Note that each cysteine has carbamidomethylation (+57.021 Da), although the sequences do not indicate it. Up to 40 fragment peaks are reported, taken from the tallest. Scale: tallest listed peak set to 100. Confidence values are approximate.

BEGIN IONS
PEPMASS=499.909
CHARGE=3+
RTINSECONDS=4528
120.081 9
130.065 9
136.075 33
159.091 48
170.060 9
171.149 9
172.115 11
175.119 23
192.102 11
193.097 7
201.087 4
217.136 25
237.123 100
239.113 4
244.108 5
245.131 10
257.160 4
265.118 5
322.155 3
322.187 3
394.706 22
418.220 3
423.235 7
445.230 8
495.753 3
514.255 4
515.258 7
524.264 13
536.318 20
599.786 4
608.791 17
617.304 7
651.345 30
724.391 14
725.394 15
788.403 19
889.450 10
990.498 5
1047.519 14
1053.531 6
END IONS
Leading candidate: TYWGTTHDLTFR
Estimated probability: 0.99
Alternatives: nothing close
Formula: C69H96N18O20 | Share of listed intensity explained: 74% | Bonds covered: 10 of 11 | Species: Homo sapiens | Measured neutral mass: 1496.705 Da
Peak labels: {"y1": 175.119, "y2": 322.187, "y3": 423.235, "y4": 536.318, "y5": 651.345, "y6": 788.403, "y6^2": 394.706, "y7": 889.450, "y7^2": 445.230, "y8": 990.498, "y8^2": 495.753, "y9": 1047.519, "y9^2": 524.264, "y10^2": 617.304, "b2": 265.118, "y9-H2O^2": 515.258, "y10-NH3^2": 608.791, "a2": 237.123, "internal TH": 239.113, "internal WG": 244.108, "Imm-F": 120.081, "Imm-Y": 136.075, "Imm-W": 159.091}

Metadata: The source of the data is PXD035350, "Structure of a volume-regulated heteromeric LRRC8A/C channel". Species listed for the study: Homo sapiens and Mus musculus. Peptides were generated by digestion with trypsin. The instrument was Orbitrap Exploris 480.